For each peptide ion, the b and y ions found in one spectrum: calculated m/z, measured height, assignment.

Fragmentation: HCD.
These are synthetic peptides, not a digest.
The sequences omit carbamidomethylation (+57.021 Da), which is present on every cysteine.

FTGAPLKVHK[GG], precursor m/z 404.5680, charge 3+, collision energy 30
131.0815: 40 (y1^2)
249.1234: 140 (b2)
261.1557: 240 (y1)
369.7347: 40 (y5^2)
398.2146: 260 (y2)
418.2610: 1000 (y6^2)
453.7796: 200 (y7^2)
482.2903: 130 (y8^2)
497.2831: 150 (y3)
532.8142: 190 (y9^2)
625.3780: 270 (y4)
738.4621: 210 (y5)
835.5148: 310 (y6)

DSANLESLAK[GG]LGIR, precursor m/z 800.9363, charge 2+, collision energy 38
175.1190: 200 (y1)
203.0663: 200 (b2)
274.1034: 100 (b3)
288.2030: 40 (y2)
345.2245: 250 (y3)
388.1463: 200 (b4)
458.3085: 250 (y4)
501.2303: 130 (b5)
700.4464: 230 (y5)
771.4835: 510 (y6)
884.5676: 280 (y7)
971.5997: 1000 (y8)
1100.6422: 870 (y9)
1213.7263: 280 (y10)
1327.7692: 120 (y11)
1398.8064: 20 (y12)

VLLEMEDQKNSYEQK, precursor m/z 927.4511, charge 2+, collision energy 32
147.1128: 140 (y1)
213.1598: 1000 (b2)
275.1714: 230 (y2)
326.2438: 260 (b3)
404.2140: 120 (y3)
455.2864: 230 (b4)
567.2773: 100 (y4)
586.3269: 50 (b5)
654.3093: 150 (y5)
700.3115: 210 (y11^2)
764.8328: 180 (y12^2)
768.3522: 210 (y6)
821.3749: 340 (y13^2)
830.3964: 90 (b7)
877.9169: 120 (y14^2)
896.4472: 160 (y7)
958.4550: 40 (b8)
1024.5059: 190 (y8)
1139.5327: 230 (y9)
1200.5929: 50 (b10)
1268.5753: 230 (y10)
1399.6158: 310 (y11)
1528.6584: 190 (y12)
1579.7308: 60 (b13)
1641.7424: 100 (y13)

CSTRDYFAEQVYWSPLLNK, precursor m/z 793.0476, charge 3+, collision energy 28
147.1128: 60 (y1)
244.1656: 20 (y4^2)
248.0699: 10 (b2)
261.1557: 250 (y2)
374.2398: 140 (y3)
392.1581: 30 (b6^2)
429.2476: 30 (y7^2)
465.6924: 80 (b7^2)
487.3239: 10 (y4)
501.2109: 210 (b8^2)
505.2188: 10 (b4)
510.7793: 80 (y8^2)
565.7322: 530 (b9^2)
584.3766: 620 (y5)
620.2457: 40 (b5)
629.7615: 930 (b10^2)
671.4086: 780 (y6)
679.2957: 350 (b11^2)
760.8274: 30 (b12^2)
783.3090: 160 (b6)
853.8670: 80 (b13^2)
857.4880: 810 (y7)
897.3831: 20 (b14^2)
930.3774: 300 (b7)
1001.4146: 390 (b8)
1020.5513: 1000 (y8)
1119.6198: 260 (y9)
1130.4572: 360 (b9)
1247.6783: 50 (y10)
1258.5157: 210 (b10)
1357.5841: 200 (b11)
1376.7208: 10 (y11)
1520.6475: 60 (b12)

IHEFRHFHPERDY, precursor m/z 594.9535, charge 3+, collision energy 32
182.0812: 266 (y1)
251.1503: 437 (b2)
297.1081: 47 (y2)
340.1559: 78 (y5^2)
380.1928: 94 (b3)
408.6854: 109 (y6^2)
410.7143: 62 (b6^2)
453.2092: 47 (y3)
484.2485: 47 (b7^2)
550.7490: 47 (y8^2)
552.7780: 156 (b8^2)
582.2518: 31 (y4)
628.7996: 47 (y9^2)
679.3046: 719 (y5)
683.3624: 31 (b5)
702.3338: 328 (y10^2)
766.8551: 1000 (y11^2)
816.3635: 94 (y6)
820.4213: 47 (b6)
835.3846: 219 (y12^2)
963.4319: 31 (y7)
967.4897: 94 (b7)
1100.4908: 31 (y8)

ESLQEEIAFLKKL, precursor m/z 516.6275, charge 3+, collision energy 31
132.1019: 107 (y1)
217.0819: 125 (b2)
260.1969: 411 (y2)
324.7258: 125 (y5^2)
360.2444: 250 (y6^2)
388.2918: 250 (y3)
416.7864: 161 (y7^2)
481.3077: 232 (y8^2)
501.3759: 250 (y4)
545.8290: 1000 (y9^2)
609.8583: 571 (y10^2)
648.4443: 393 (y5)
666.4003: 322 (y11^2)
709.9163: 179 (y12^2)
719.4814: 607 (y6)
832.5655: 161 (y7)
961.6081: 107 (y8)
1090.6506: 107 (y9)

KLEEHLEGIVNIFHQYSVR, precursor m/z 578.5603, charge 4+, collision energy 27
175.1190: 320 (y1)
319.1689: 160 (b5^2)
375.7109: 200 (b6^2)
395.2037: 200 (y6^2)
440.2322: 280 (b7^2)
468.7429: 240 (b8^2)
524.2827: 240 (y4)
525.2849: 200 (b9^2)
553.9666: 120 (b14^3)
582.3015: 240 (y9^2)
596.6528: 200 (b15^3)
631.8406: 800 (b11^2)
637.3304: 480 (b5)
647.6708: 120 (y16^3)
652.3413: 360 (y5)
688.3777: 480 (y11^2)
690.6849: 240 (y17^3)
716.8884: 600 (y12^2)
728.3796: 1000 (y18^3)
781.4097: 720 (y13^2)
789.4002: 320 (y6)
936.4785: 160 (b8)